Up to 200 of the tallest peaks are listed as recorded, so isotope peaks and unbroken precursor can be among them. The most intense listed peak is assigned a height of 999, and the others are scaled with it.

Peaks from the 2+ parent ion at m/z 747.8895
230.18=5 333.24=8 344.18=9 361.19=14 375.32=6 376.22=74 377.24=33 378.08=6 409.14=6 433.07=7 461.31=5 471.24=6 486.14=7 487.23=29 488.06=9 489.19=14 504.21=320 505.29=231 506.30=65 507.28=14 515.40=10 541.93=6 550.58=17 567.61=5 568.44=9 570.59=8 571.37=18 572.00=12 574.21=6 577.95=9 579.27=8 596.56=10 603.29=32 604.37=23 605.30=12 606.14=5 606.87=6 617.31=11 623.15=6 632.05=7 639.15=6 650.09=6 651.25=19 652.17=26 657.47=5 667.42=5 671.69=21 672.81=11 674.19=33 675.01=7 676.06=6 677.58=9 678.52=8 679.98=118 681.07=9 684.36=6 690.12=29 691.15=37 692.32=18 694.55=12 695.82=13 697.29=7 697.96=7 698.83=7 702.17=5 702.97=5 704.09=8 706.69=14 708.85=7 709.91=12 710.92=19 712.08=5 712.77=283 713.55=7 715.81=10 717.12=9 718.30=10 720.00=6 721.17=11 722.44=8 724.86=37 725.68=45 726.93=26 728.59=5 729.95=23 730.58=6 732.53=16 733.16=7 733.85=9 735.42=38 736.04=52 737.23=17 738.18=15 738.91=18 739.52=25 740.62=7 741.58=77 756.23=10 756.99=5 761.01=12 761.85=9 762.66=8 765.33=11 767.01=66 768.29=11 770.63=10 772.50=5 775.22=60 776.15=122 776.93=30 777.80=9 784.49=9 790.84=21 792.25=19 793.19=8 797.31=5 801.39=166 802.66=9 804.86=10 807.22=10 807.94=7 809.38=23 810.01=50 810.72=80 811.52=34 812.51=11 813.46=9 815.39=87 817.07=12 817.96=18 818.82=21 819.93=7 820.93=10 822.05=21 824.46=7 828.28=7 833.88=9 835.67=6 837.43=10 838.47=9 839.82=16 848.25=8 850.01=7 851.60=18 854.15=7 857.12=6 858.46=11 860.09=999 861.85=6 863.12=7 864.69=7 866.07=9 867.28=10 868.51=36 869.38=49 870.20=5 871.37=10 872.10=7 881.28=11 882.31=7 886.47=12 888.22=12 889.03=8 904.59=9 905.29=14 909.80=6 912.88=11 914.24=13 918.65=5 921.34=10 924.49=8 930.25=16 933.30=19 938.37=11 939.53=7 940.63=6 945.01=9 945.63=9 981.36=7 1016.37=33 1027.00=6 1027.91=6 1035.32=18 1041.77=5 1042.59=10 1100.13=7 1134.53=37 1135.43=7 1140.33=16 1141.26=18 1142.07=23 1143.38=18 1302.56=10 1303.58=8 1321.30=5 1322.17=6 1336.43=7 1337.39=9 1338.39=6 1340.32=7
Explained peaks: 815.39 y6 | 679.98 b4 | 775.22 b5-18 | 652.17 a4 | 681.07 b4+i
Plausible peptides:
#1 [TMT6plex]-MGFDLQNVWR | 90%
Chemical formula: C65[13C]4H104N17[15N]O17S
Calculated mass: 1493.7652 Da
Error: -0.5 ppm
Cleavages seen: 1 of 9
Measured neutral mass: 1493.764 Da

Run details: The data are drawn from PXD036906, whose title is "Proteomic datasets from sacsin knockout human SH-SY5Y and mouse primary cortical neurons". The biological source of the sample is Mus musculus. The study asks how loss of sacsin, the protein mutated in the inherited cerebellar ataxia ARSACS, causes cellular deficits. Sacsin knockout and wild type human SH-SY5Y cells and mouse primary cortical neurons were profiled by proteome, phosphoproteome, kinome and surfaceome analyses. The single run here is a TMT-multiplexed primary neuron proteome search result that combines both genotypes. enzyme=trypsin. The spectra were recorded with CID fragmentation. Low-resolution MS/MS; allow 0.5 m/z on fragment masses.